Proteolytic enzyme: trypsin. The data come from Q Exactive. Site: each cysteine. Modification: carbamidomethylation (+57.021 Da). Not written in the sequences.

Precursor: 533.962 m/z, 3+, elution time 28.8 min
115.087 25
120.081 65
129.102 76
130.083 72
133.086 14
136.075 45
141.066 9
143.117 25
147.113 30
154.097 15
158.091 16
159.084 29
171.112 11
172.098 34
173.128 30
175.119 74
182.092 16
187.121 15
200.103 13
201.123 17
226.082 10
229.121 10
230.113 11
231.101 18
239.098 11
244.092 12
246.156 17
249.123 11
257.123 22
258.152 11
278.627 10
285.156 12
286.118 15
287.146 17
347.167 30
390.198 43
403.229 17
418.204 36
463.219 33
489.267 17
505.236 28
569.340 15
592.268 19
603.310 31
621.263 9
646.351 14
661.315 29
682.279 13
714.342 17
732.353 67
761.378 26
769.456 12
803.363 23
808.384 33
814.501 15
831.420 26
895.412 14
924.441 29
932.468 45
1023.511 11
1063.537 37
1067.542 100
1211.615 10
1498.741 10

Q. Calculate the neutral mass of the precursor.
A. First m/z − 1.00728, then × 3: 1598.864 Da.

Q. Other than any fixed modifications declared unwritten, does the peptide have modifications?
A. No, there is none to report.

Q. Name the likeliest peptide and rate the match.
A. IKQQAVTVENVGGEK
ID confidence: 99%

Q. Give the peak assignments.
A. 129.10 [y1-18], 147.11 [y1], 390.20 [y4], 489.27 [y5], 569.34 [b5], 603.31 [y6], 714.34 [y7-18], 732.35 [y7], 769.46 [b7], 831.42 [y8], 932.47 [y9]

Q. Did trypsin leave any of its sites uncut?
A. 1 in total, after K2.

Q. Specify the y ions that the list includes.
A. y1, y4, y5, y6, y7, y8 and y9.

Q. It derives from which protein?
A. AMP-dependent synthetase/ligase domain-containing protein (LOC112274105, A9U3Q4, Physcomitrium patens), residues 26 to 40.

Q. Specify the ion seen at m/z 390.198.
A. m/z 390.198 is identified as y4, representing the last 4 residues (GGEK), charge 1+.